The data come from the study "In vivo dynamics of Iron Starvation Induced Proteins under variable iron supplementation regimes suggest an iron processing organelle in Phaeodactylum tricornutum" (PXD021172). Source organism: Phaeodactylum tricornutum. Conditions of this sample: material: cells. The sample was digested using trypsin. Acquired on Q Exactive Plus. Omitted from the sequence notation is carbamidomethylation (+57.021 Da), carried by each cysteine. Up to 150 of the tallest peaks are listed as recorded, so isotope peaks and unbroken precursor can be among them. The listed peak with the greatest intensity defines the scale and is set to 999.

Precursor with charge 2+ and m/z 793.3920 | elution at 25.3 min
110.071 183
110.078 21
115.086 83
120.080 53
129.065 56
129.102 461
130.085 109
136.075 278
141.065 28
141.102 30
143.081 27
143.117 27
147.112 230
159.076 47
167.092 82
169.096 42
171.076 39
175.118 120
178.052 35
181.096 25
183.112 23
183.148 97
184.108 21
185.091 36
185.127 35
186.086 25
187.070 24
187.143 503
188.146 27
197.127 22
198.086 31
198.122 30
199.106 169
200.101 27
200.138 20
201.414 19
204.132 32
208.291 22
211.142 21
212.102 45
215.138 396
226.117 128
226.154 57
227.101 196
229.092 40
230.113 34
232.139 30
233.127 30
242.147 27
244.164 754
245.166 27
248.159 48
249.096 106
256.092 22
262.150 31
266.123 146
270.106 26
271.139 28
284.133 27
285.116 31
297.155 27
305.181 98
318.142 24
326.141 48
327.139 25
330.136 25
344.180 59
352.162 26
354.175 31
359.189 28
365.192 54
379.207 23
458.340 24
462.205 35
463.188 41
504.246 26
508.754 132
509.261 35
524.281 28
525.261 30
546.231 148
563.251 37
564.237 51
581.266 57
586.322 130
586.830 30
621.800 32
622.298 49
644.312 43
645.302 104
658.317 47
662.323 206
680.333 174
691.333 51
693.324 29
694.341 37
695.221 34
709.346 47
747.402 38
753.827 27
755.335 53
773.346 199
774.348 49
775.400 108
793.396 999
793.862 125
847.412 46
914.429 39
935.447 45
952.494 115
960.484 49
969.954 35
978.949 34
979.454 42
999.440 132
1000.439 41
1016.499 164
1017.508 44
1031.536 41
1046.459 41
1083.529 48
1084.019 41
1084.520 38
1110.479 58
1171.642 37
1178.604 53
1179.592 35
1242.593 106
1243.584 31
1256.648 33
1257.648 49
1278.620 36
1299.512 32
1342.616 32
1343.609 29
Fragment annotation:
ion	m/z
y1	147.112
y2	244.164
y3	359.189
y6	747.402
y9	1016.499
y9++	508.754
y11	1242.593
y11++	621.800
b2	215.138
b3	344.180
b12	1342.616
y1-H2O	129.102
y1-NH3	130.085
y2-H2O	226.154
y11-CH4SO	1178.604
b2-H2O	197.127
b12-CH4SO	1278.620
a2	187.143
int PGD	270.106
int DM[+15.9949]LK	504.246
int PGDM[+15.9949]LK	658.317
a2 isotope	188.146
y2 isotope	245.166
y9++ isotope	509.261
y11++ isotope	622.298
y9 isotope	1017.508
b12 isotope	1343.609
Best match: TLEPEPGDM[+15.9949]LKDPK - 99%
Calculated monoisotopic mass: 1584.7705 Da | Bonds covered: 7 of 13 | Taxon: Phaeodactylum tricornutum | Observed mass: 1584.769 Da